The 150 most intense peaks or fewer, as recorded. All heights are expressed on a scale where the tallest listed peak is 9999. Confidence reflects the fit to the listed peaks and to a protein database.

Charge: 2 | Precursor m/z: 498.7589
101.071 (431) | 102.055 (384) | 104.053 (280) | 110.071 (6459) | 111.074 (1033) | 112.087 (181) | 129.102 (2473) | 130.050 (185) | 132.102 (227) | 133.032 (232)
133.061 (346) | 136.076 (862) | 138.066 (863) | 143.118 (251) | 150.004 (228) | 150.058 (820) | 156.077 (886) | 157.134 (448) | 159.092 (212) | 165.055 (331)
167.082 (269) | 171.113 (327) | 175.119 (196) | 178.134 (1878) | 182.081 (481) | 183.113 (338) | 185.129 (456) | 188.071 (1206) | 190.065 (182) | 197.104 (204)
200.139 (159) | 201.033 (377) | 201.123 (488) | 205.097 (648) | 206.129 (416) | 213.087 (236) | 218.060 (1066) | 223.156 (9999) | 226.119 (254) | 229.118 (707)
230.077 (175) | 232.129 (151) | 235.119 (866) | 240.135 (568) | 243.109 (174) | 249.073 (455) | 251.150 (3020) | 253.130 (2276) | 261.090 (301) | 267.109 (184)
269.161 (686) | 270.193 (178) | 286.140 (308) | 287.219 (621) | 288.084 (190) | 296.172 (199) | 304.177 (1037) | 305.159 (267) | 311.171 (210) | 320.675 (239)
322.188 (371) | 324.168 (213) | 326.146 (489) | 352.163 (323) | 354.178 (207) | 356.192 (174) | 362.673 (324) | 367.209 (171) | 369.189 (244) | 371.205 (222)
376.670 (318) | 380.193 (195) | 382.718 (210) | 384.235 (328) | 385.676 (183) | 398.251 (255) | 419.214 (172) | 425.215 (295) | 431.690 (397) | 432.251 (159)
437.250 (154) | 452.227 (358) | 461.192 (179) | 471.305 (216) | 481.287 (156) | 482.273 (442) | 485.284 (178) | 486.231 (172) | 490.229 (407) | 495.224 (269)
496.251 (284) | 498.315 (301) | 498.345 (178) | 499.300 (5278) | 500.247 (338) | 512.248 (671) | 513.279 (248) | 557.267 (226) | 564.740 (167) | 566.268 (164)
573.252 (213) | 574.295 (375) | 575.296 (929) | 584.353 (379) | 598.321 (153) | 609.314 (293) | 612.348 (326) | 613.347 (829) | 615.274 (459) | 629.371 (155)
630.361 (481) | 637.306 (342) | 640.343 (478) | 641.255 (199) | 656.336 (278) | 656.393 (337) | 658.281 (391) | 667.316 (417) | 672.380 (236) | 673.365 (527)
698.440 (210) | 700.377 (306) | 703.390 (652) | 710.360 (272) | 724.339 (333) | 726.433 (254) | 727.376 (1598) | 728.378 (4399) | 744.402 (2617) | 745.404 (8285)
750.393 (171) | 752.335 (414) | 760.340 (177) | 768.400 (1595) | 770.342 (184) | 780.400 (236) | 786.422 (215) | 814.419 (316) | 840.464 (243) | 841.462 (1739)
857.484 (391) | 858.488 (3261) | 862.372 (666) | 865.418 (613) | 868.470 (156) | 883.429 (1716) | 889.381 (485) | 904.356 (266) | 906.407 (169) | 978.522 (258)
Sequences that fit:
  IDGAKNEHL (0.99)
PTMs: none
Chemical formula: C42H69N13O15
Theoretical neutral mass: 995.5036 Da
Error: -0.4 ppm
Intensity explained: 19%
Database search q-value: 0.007
Protein: Small ribosomal subunit protein uS10 (rps-20, Q8WQA8)
Position in protein: 39-47
Organism: Caenorhabditis elegans
Observed mass: 995.503 Da
Annotation: 102.055 [imm(E)] | 110.071 [imm(H)] | 111.074 [imm(H) M+1] | 132.102 [y1] | 201.123 [a2] | 229.118 [b2] | 251.150 [y2-H2O] | 269.161 [y2] | 286.140 [b3] | 320.675 [y5²⁺] | 356.192 [y6²⁺] | 380.193 [y3-H2O] | 495.224 [y4-NH3] | 512.248 [y4] | 640.343 [y5] | 750.393 [y7-H2O] | 768.400 [y7] | 865.418 [b8] | 883.429 [y8]

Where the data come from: Sample origin: Caenorhabditis elegans. The sample: strain: syp-4::ha(ie29); gfp::cosa-1(meIs8); genotype: HA-tagged SYP-4, GFP-tagged COSA-1; material: meiotic nuclei from germline; time: young adult (48 hours after L1); medium: peptone-enriched nematode growth medium with E. coli OP50; treatment: bait: anti-HA antibody (SYP-4::HA); extract: anti-HA immunoprecipitation, in-gel digestion. Peptides were generated by digestion with chymotrypsin.